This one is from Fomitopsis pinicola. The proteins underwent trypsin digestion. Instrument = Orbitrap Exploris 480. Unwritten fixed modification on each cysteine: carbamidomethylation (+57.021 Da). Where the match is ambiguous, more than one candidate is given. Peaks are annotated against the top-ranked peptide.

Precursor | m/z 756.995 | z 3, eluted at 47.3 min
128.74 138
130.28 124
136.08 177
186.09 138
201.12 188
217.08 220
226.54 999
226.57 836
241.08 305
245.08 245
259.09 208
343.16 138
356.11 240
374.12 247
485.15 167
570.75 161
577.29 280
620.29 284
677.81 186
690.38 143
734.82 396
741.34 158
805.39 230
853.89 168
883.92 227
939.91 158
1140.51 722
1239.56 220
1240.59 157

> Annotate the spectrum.
y5 at 577.29; y6 at 690.38; y7 at 805.39; y10 at 1140.51; y10²⁺ at 570.75; y11 at 1239.56; y11²⁺ at 620.29; y12²⁺ at 677.81; y13²⁺ at 734.82; y16²⁺ at 883.92; b2 at 245.08; b3 at 374.12; y17-NH3²⁺ at 939.91; b3-H2O at 356.11; b4-H2O at 485.15; a2 at 217.08; internal-AN at 186.09; internal-EE-H2O at 241.08; internal-EE at 259.09; internal-LND at 343.16; imm Y at 136.08

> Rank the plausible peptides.
EDEEANLNDVGYDDIGGCRK
Estimated confidence: very high, 99%

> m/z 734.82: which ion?
That peak, m/z 734.82, is y13²⁺: the last 13 residues (NDVGYDDIGGCRK), charge 2+.

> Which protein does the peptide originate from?
Valosin-containing protein (DAEQUDRAFT_710498, A0A165QCI0, Daedalea quercina), residues 203 to 222; it is shared, with other genes numbering 1.

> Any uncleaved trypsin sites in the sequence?
missed=1; after R19.

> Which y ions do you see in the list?
y5, y6, y7, y10, y11, y12, y13 and y16.